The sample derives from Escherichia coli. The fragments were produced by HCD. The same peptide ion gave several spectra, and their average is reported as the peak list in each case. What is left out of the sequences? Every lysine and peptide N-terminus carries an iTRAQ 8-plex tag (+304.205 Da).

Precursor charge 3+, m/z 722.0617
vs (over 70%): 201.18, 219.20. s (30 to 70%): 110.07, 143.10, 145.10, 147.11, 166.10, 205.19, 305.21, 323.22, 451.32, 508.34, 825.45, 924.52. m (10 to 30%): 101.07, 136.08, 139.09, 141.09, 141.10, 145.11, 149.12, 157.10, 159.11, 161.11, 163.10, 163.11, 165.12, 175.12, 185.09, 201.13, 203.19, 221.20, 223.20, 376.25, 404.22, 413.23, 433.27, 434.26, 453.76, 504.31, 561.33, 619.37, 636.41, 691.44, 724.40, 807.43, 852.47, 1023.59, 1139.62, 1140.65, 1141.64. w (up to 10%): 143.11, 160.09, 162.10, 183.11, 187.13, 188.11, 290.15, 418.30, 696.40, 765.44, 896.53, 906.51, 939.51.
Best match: QAGYTVVTTSSEQGK
Match probability: 99%
Other possibilities: none found
PTMs: only the fixed ones | Elemental formula: C79[13C]14H154N24[15N]2O32 | Intensity explained: 29% | Backbone bonds with an ion: 13 of 14 | From protein: Uncharacterized tRNA/rRNA methyltransferase YfiF (yfiF, P0AGJ5) | Residues: 267-281 | Residues the ladder does not order: none
Labelled peaks:
imm Q 101.07
imm Y 136.08
whole tag 305.21
b1 433.27
y1 451.32
b2 504.31
y2 508.34
b3 561.33
y3-NH3 619.37
y3 636.41
a4 696.40
b4 724.40
y4 765.44
b5-H2O 807.43
b5 825.45
y5 852.47
a6 896.53
b6-H2O 906.51
b6 924.52
y6 939.51
b7 1023.59